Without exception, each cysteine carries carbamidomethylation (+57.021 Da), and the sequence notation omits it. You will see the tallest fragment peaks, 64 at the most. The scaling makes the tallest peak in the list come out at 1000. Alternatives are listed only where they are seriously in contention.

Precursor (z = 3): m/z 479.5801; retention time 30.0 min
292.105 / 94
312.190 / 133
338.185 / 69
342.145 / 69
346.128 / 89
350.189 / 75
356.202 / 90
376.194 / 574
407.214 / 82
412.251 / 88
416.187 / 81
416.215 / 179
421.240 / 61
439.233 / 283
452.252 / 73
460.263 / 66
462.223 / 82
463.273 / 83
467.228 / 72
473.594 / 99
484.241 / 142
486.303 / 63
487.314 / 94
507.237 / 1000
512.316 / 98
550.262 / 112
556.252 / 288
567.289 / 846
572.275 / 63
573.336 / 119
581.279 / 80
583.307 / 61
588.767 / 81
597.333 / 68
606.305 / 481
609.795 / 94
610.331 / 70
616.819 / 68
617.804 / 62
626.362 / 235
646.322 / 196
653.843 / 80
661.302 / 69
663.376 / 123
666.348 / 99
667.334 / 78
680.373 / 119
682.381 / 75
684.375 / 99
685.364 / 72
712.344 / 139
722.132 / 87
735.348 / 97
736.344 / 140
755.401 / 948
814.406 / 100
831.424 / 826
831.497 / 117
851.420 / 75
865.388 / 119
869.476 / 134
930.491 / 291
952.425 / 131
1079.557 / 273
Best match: FKPLSEEVMSNR, 99%
Error: +3.8 ppm
Explained intensity: 38%
Backbone bonds with an ion: 7 of 11
Precursor neutral mass: 1435.718 Da
Assigned peaks: 356.20 is b3-NH3; 376.19 is y3; 407.21 is b7-H2O²⁺; 416.22 is b7²⁺; 486.30 is b4; 507.24 is y4; 572.28 is y10-H2O²⁺; 573.34 is b5; 581.28 is y10²⁺; 606.31 is y5; 684.38 is b6-H2O; 685.36 is b6-NH3; 735.35 is y6; 814.41 is b7-NH3; 831.42 is b7; 930.49 is b8

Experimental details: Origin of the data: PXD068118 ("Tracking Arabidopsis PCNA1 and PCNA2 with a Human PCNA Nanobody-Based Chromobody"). The material is from Arabidopsis thaliana. Experimental condition: material: flower buds; genotype: pPCNA1-PCNA1-TagRFP expressing; treatment: pull-down with RFP-Trap; extract: formaldehyde cross-linked RFP-Trap immunoprecipitate. Proteolysis was carried out with trypsin. Acquired on timsTOF Pro 2.